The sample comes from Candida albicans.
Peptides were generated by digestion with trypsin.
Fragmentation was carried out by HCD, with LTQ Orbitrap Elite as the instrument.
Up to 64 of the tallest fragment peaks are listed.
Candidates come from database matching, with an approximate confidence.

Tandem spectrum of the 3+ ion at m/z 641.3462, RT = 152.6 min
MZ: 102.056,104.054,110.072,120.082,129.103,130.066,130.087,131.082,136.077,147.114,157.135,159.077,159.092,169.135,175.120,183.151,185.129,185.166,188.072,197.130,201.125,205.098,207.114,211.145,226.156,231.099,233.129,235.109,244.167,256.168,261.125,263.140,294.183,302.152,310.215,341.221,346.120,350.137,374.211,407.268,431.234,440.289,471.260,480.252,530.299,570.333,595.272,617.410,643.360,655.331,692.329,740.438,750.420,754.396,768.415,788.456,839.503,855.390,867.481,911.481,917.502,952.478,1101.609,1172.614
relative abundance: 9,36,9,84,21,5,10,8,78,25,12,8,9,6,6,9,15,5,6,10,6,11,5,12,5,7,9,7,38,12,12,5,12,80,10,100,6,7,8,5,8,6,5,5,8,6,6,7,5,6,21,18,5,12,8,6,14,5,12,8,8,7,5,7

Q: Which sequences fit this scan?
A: VPLPYIGVMSDFYVPPK
Probability correct: 99%

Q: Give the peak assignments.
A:
104.054: M immonium
120.082: F immonium
129.103: y(1)-H2O
130.087: y(1)-NH3
136.077: Y immonium
147.114: y(1)
169.135: a(2)
183.151: internal PL-CO
197.130: b(2)
211.145: internal PL
226.156: y(2)-H2O
233.129: internal PY-CO
244.167: y(2)
261.125: internal PY
263.140: internal YV
294.183: internal VPP
310.215: b(3)
341.221: y(3)
350.137: internal SDF
374.211: internal LPY
407.268: b(4)
431.234: internal PYIG
440.289: y(4)
471.260: internal PLPY
530.299: internal PYIGV
570.333: b(5)
740.438: b(7)
750.420: y(6)
839.503: b(8)
952.478: y(8)
1172.614: b(11)

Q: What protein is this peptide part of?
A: Uncharacterized protein (CAALFM_C306050CA, A0A1D8PKI6), residues 54 to 70.

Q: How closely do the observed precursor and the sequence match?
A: Taking 641.3426 as the calculated m/z, the error equals +5.6 ppm.